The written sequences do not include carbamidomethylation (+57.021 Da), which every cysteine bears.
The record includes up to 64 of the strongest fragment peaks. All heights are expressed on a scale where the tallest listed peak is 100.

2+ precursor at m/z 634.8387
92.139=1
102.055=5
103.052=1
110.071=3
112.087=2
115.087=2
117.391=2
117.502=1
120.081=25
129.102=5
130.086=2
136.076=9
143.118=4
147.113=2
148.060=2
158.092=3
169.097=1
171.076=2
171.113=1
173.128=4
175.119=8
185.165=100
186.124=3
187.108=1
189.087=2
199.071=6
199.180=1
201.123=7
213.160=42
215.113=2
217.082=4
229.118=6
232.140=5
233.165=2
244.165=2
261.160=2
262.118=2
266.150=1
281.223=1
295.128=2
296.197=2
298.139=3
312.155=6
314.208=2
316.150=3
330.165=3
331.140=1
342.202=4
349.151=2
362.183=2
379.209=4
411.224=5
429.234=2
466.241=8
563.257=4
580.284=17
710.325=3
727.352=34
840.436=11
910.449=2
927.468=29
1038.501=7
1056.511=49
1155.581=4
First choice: LVESLFNSFGR (almost certain)
Calculated mass: 1267.6561 Da | Protein match: Pyrroline-5-carboxylate reductase (proC, C7G757) | Residues: 185-195 | Taxon: Roseburia intestinalis | Observed mass: 1267.663 Da
Explained peaks: {"a2": 185.17, "y9": 1056.51, "b2": 213.16, "y6": 727.35, "y8": 927.47, "immonium F": 120.08, "y5": 580.28, "y7": 840.44, "y4": 466.24, "y1": 175.12, "internal-SL": 201.12, "y9-H2O": 1038.50, "internal-VE": 229.12, "internal-ESL-H2O": 312.16, "internal-ES-H2O": 199.07, "immonium E": 102.06, "y2": 232.14, "b4-H2O": 411.22, "y3": 379.21, "y10": 1155.58, "internal-ES": 217.08, "b3": 342.20, "y5-NH3": 563.26, "internal-SL-CO": 173.13, "y1-NH3": 158.09, "internal-VES-H2O": 298.14, "internal-VES": 316.15, "internal-ESL": 330.17, "y6-NH3": 710.33, "b4": 429.23, "internal-FNS": 349.15, "internal-FN": 262.12, "immonium R-NH3": 112.09, "internal-LF-CO": 233.17, "y2-NH3": 215.11, "y3-NH3": 362.18, "internal-ES-CO": 189.09, "internal-LF": 261.16, "y8-NH3": 910.45, "a3": 314.21, "internal-FNS-H2O": 331.14}

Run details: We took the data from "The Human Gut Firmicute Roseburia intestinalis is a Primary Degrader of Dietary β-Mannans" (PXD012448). Source organism: Roseburia intestinalis L1-82. Recorded for this sample: strain: L1-82; genome: PRJNA30005; medium: YCFA with 0.5% acetylated galactoglucomannan; time: mid-exponential phase. For digestion, trypsin was used. Spectra were recorded on Q Exactive using HCD fragmentation.